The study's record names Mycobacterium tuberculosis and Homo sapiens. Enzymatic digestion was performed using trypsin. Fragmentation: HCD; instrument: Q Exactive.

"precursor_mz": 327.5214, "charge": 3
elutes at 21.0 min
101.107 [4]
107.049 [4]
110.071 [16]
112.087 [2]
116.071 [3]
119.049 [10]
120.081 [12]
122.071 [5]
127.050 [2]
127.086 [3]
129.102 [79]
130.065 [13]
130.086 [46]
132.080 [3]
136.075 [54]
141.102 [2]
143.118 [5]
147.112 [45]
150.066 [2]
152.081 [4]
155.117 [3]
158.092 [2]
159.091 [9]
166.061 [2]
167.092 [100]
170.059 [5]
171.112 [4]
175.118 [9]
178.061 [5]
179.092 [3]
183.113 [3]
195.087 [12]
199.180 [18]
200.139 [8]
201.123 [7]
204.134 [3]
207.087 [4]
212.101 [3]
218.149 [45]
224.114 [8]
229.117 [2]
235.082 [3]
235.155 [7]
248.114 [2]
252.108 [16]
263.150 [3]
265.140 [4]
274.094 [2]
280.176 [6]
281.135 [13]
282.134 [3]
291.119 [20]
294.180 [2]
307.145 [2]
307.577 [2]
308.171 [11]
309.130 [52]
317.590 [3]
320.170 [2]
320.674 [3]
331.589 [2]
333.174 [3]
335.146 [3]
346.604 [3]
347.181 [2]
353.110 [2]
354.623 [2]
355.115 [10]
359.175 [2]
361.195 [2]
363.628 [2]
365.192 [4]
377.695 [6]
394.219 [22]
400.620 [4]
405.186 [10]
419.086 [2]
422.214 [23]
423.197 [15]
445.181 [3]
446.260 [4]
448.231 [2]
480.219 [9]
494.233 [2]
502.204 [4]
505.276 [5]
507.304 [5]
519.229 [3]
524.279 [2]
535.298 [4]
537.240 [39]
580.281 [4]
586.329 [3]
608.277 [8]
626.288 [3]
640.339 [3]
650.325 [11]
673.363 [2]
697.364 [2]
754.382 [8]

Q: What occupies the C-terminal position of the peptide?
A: K (lysine).

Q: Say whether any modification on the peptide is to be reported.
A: Yes, the peptide has carbamidomethylation on H5.

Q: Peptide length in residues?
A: Peptide length = 9 residues.

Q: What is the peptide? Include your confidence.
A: ILGGH(cam)LDAK
Estimated confidence: very likely

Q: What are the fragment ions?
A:
immonium K: 101.107
immonium H: 110.071
y1-18: 129.102
y1-17: 130.086
y1: 147.112
y3(2+): 167.092
a2: 199.180
y2-18: 200.139
y2-17: 201.123
y2: 218.149
internal GGH(cam): 309.130
y5(2+): 320.674
y3: 333.174
internal GH(cam)L: 365.192
y7(2+): 377.695
internal LGGH(cam): 422.214
internal H(cam)LD: 423.197
y4: 446.260
internal GH(cam)LD: 480.219
internal H(cam)LDA: 494.233
a5: 507.304
b5: 535.298
y5: 640.339
y6: 697.364
y7: 754.382

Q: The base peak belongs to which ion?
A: mz=167.092; ion=y3(2+); description=the last 3 residues (DAK), charge 2+

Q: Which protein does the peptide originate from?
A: Haptoglobin (HP, P00738, Homo sapiens), residues 162 to 170; it is shared, with other genes numbering 1.

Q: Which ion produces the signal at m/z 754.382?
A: That's y7 at m/z 754.382, in other words the last 7 residues (GGHLDAK), charge 1+.